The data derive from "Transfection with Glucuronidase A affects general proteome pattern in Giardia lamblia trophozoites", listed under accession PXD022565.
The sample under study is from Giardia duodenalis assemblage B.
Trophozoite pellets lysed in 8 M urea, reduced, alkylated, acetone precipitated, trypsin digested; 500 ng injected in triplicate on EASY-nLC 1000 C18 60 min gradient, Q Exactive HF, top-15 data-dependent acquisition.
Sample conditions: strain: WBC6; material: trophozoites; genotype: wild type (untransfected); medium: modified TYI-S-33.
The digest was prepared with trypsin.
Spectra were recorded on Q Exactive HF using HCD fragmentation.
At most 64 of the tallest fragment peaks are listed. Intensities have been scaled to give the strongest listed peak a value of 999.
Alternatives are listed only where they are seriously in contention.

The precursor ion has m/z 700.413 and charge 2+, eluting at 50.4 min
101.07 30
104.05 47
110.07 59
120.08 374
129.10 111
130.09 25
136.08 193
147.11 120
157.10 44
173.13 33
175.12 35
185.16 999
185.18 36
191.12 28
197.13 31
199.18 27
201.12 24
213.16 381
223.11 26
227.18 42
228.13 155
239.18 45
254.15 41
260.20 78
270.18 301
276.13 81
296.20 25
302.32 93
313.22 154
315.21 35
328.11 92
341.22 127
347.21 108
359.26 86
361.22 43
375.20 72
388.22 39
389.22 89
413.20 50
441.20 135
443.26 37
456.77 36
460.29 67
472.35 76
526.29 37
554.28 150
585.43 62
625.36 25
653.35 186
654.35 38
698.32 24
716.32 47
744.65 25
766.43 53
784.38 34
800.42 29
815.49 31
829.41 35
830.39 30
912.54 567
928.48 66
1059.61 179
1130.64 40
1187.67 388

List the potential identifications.
IVGAFPDDIIVLK
Confidence: near certain

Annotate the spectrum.
147.11 (y1); 260.20 (y2); 359.26 (y3); 472.35 (y4); 585.43 (y5); 815.49 (y7); 912.54 (y8); 456.77 (y8 2+); 1059.61 (y9); 1130.64 (y10); 1187.67 (y11); 213.16 (b2); 270.18 (b3); 341.22 (b4); 928.48 (b9); 129.10 (y1-H2O); 130.09 (y1-NH3); 185.16 (a2); 313.22 (a4); 157.10 (internal VG); 199.18 (internal II-CO); 227.18 (internal II); 228.13 (internal VGA); 276.13 (internal GAF); 328.11 (internal PDD); 375.20 (internal VGAF); 441.20 (internal PDDI); 554.28 (internal PDDII); 653.35 (internal PDDIIV); 120.08 (immonium F)

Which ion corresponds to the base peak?
m/z 185.16 is labelled a2, which refers to the first 2 residues (IV), charge 1+, minus CO.